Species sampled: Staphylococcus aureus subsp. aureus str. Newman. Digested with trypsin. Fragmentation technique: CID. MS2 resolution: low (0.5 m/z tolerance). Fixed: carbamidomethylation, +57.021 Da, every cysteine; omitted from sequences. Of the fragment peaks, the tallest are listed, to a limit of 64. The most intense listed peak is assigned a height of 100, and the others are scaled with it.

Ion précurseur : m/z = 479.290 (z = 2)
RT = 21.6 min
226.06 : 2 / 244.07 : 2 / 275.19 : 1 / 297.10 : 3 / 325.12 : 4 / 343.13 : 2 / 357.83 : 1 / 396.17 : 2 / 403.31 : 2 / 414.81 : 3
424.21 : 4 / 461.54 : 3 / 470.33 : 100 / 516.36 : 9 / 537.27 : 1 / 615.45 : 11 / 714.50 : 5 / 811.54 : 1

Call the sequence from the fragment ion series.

The precursor sits at m/z 479.290 with charge 2+, so the neutral mass is 956.565 Da.

Start at 19.018 (water plus a proton) and follow the y series from the C-terminus:
y2 275.19: +256.17 = a gap consistent with K/Q + K/Q
y3 403.31: +128.12 = K/Q
y4 516.36: +113.05 = L/I
y5 615.45: +99.09 = V
y6 714.50: +99.05 = V
Beyond the last y ion, up to the whole peptide (MH+): 243.07 = perhaps D + K/Q, or E + N, or G + W, or R + S (order unknown)

b ions: N-terminus first, starting mass one proton (1.007):
b2 244.07: +243.06 = perhaps D + K/Q, or E + N, or G + W, or R + S (order unknown)
b3 343.13: +99.06 = V

Partial sequence: <gap 243.06>VVL(K/Q)<gap 256.17>. Mass does not tell L from I, so L stands for either.

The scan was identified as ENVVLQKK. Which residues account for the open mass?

Gap 243.06 -> EN (243.086)
Gap 256.17 -> KK (256.190)
The whole peptide comes to 956.565 Da, against 956.565 measured.

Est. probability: 99%
Fragment ions:
226.06 b2-H2O
244.07 b2
275.19 y2
325.12 b3-H2O
343.13 b3
403.31 y3
414.81 y7++
424.21 b4-H2O
470.33 prec-H2O++
516.36 y4
537.27 b5-H2O
615.45 y5
714.50 y6